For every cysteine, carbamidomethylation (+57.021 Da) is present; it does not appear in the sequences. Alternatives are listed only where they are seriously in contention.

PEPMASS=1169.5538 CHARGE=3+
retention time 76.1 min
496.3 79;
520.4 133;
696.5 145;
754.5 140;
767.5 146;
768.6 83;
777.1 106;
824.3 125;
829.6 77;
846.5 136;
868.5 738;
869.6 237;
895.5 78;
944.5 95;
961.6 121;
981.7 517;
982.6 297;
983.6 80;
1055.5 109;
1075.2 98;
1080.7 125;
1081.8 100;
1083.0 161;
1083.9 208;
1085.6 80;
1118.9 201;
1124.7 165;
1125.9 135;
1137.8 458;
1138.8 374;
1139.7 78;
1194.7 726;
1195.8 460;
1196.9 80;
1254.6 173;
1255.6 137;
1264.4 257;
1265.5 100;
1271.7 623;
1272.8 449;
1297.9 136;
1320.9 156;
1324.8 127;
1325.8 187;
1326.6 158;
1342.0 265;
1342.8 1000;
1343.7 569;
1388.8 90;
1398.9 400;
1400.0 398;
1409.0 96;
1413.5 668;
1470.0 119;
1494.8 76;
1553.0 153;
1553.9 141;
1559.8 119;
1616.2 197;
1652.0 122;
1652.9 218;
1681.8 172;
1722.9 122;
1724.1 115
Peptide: NPGDEGYIDYFAPIVADAEAGFGGVLNAYELMK
Probability: 99%
Backbone bonds with an ion: 18 of 32
Assigned peaks: 520.4 y4, 754.5 y6, 868.5 y7, 981.7 y8, 1080.7 y9, 1137.8 y10, 1194.7 y11, 1342.0 y12, 1398.9 y13, 1470.0 y14, 1118.9 y22++, 846.5 b8, 961.6 b9, 1124.7 b10, 1271.7 b11, 1342.8 b12, 1553.0 b14, 1652.0 b15, 1722.9 b16, 1083.9 b21++, 496.3 b5-NH3, 829.6 b8-NH3, 944.5 b9-NH3, 1324.8 b12-H2O, 1325.8 b12-NH3, 1254.6 b11-NH3 or b25-H2O++, 869.6 y7 isotope, 982.6 y8 isotope, 1081.8 y9 isotope, 1125.9 b10 isotope, 1138.8 y10 isotope, 1195.8 y11 isotope, 1272.8 b11 isotope, 1326.6 b12-NH3 isotope, 1343.7 b12 isotope, 1400.0 y13 isotope, 1553.9 b14 isotope, 1724.1 b16 isotope

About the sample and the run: Protease: trypsin. Fragment m/z values are accurate only to about 0.5.